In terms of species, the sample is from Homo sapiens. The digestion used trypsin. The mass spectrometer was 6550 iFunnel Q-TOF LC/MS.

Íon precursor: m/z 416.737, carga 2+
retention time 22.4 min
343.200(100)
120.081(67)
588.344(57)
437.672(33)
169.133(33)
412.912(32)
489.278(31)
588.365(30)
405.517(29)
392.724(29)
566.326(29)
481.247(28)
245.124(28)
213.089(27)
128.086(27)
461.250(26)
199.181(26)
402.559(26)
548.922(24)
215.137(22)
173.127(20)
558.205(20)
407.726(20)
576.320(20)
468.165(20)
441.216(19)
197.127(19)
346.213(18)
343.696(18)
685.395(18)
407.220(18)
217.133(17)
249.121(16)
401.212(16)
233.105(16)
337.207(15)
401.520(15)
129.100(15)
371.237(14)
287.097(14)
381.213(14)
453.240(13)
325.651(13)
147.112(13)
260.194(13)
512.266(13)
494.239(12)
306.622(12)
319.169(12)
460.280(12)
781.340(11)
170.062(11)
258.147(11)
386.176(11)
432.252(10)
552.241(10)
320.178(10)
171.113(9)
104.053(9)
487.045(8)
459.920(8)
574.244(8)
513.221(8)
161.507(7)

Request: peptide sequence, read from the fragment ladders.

Taking the precursor at m/z 416.737 with its charge of 2+, we get a neutral mass of 831.459 Da.

In the y series, reading runs from the C-terminus and begins at water plus a proton (19.018):
y(n) 319.169: +300.151 = an unread stretch
y(n) 432.252: +113.083 = L/I
y(n) 489.278: +57.026 = G
y(n) 588.344: +99.066 = V
y(n) 685.395: +97.051 = P
Last y -> MH+ (whole peptide): 147.07 = F

b ladder, read from the N-terminal end, beginning with a proton (1.007):
b2 245.124: +244.117 = maybe F + P, or L/I + M; order not shown
b(n) 401.212: +156.088 = maybe R, or G + V; order not shown

The steps fix FPVGL{300.151}, where a mass stands for residues that they leave open. Leu and Ile weigh the same, so both are written L.

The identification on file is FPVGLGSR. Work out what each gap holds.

The gap of 300.151 is GSR, calculated 300.155.
Its calculated mass is 831.460 Da, and the precursor gives 831.459.

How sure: 0.99
Annotated peaks: 319.169 is y3 | 432.252 is y4 | 489.278 is y5 | 588.344 is y6 | 685.395 is y7 | 343.200 is y7++ | 245.124 is b2 | 401.212 is b4 | 217.133 is a2 | 407.726 is precursor-H2O++ | 120.081 is Imm-F